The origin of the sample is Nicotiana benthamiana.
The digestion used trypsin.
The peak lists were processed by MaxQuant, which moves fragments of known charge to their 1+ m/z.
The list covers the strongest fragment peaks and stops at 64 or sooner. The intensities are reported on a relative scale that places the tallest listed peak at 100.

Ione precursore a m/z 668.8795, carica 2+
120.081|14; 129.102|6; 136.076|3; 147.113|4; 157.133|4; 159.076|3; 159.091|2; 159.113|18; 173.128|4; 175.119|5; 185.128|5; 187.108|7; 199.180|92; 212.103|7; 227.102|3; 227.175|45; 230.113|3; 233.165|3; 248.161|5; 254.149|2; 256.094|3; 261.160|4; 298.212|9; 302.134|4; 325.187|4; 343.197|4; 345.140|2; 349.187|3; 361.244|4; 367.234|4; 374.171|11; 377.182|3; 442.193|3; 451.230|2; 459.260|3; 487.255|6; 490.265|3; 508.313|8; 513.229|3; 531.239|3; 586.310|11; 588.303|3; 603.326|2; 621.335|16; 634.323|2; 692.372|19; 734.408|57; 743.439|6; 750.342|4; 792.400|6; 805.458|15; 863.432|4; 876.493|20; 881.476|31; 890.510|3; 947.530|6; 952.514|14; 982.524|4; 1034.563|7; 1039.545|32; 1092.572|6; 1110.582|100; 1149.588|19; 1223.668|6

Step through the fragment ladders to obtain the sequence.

In neutral form, the 2+ precursor at m/z 668.8795 has a mass of 1335.744 Da.

y series (read from the C-terminus; start 19.018, water plus a proton):
y1 147.113: +128.095 = K
y2 248.161: +101.048 = T
y3 361.244: +113.083 = L/I
y4 508.313: +147.069 = F
y6 734.408: +226.095 = maybe E + P; order not shown
y7 881.476: +147.068 = F
y8 952.514: +71.038 = A
y9 1039.545: +87.031 = S
y10 1110.582: +71.037 = A
y11 1223.668: +113.086 = L/I
Step from the final y ion to the whole peptide (MH+): 113.08 = L/I

The b ions, taken from the N-terminus, build up from a proton (1.007):
b2 227.175: +226.168 = a gap consistent with L/I + L/I
b3 298.212: +71.037 = A

Reading, N- to C-terminus: LLASAF<226.095>FLTK (unresolved stretches are given as masses). L stands for leucine or isoleucine, which have the same mass.

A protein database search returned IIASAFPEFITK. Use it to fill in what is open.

The gap of 226.095 is PE, calculated 226.095.
Calculated mass 1335.744 Da; observed 1335.744 Da.

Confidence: 99%
Peaks accounted for:
y1: 147.113
y2: 248.161
y3: 361.244
y4: 508.313
y6: 734.408
y7: 881.476
y8: 952.514
y9: 1039.545
y10: 1110.582
y11: 1223.668
b2: 227.175
b3: 298.212
y1-H2O: 129.102
y10-H2O: 1092.572
y11-H2O(2+): 603.326
b4-H2O: 367.234
a2: 199.180
int IA-CO: 157.133
int AS: 159.076
int IA: 185.128
int ASA-H2O: 212.103
int PE: 227.102
int ASA: 230.113
int FI-CO: 233.165
int FI: 261.160
int IASA: 343.197
int FPE: 374.171
int ASAF: 377.182
int PEFI: 487.255
int PEFIT: 588.303
immonium F: 120.081